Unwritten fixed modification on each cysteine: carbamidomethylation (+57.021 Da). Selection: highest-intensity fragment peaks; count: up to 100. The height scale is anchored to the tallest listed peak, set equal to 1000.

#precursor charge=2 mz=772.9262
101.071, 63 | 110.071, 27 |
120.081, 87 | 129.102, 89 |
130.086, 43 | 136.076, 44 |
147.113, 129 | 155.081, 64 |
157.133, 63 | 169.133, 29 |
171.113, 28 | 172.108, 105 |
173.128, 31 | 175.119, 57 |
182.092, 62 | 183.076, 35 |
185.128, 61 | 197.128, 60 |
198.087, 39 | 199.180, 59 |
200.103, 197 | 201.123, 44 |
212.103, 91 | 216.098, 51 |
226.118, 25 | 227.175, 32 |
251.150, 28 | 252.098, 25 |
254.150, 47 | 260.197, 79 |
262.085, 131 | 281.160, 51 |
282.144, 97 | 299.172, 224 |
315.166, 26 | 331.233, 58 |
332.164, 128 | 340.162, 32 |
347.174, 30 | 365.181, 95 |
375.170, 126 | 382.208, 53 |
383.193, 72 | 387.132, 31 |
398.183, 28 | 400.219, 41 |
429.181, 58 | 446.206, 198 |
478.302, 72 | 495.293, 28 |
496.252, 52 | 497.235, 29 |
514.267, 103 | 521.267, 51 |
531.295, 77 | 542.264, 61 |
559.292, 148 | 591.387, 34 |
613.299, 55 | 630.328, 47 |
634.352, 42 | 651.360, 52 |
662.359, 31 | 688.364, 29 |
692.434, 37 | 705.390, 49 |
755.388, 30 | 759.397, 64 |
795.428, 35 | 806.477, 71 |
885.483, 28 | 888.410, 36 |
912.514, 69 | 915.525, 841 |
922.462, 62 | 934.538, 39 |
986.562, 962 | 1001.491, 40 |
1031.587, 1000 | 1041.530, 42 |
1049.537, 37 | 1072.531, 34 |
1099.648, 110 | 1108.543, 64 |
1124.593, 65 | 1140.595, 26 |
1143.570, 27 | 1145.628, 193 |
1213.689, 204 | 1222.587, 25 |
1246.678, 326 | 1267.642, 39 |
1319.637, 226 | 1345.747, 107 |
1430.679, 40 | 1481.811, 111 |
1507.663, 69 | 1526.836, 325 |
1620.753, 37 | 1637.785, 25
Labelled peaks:
  175.119 y1 +R
  521.267 y5
  634.352 y6 +I
  705.390 y7 +A
  915.525 y9 +PL
  986.562 y10 +A
  1099.648 y11 +I
  1213.689 y12 +N
  185.128 b2 +AI
  332.164 b3 +M[+15.9949]
  446.206 b4 +N
  559.292 b5 +I
  630.328 b6 +A
  688.364 y7-NH3
  382.208 b4-CH4SO
  429.181 b4-NH3
  495.293 b5-CH4SO
  542.264 b5-NH3
  613.299 b6-NH3
  157.133 a2
  531.295 a5
  299.172 internal NIA
  375.170 internal IM[+15.9949]N
Peptide call: AIM[+15.9949]NIAPLAISTTGR (prob. 0.99)
Calculated monoisotopic mass: 1543.8392 Da | Explained intensity: 38% | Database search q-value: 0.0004 | Neutral mass: 1543.838 Da | Stretches of unproven order: A1-I2, P7-L8, S11-G14

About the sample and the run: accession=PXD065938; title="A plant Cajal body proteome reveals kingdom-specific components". The sample under study is from Nicotiana benthamiana. The peptides result from digestion with trypsin. Multiply charged fragments may be listed at their singly charged m/z, since the data were charge-deconvoluted.